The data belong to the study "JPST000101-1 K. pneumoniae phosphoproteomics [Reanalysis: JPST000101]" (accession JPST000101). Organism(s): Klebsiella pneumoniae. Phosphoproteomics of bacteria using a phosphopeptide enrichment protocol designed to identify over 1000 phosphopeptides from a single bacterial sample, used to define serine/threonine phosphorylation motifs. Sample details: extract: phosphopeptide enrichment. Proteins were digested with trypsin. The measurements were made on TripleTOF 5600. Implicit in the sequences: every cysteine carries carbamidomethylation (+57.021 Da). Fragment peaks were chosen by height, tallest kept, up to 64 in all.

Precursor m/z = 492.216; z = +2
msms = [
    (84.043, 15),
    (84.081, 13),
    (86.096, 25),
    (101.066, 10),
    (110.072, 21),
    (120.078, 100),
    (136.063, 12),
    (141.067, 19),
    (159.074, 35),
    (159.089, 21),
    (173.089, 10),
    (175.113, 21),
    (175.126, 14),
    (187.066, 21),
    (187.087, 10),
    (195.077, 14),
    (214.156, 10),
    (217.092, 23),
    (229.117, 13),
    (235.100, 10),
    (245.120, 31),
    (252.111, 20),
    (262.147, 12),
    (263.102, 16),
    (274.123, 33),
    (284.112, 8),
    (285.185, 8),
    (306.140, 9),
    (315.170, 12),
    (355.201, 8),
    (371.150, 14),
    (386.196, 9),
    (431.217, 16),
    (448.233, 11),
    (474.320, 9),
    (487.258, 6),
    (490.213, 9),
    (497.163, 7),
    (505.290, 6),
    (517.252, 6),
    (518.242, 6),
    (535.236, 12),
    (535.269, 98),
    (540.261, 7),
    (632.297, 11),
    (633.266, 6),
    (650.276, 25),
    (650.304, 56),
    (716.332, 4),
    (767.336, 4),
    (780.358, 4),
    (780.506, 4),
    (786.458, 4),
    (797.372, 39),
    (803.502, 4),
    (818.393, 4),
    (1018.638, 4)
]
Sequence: DAFDSWSR
Assignment confidence: highly likely
Chemical formula: C43H58N12O15; Intensity explained: 37%; Neutral mass: 982.417 Da; Residues whose order the peaks leave open: D1-A2, F3-D4, S7-R8
Marked peaks: y2 = 262.147, y3 = 448.233, y4 = 535.269, y6 = 797.372, y2-NH3 = 245.120, y4-H2O = 517.252, y4-NH3 = 518.242, y5-NH3 = 633.266, a2 = 159.074, a3 = 306.140, imm F = 120.078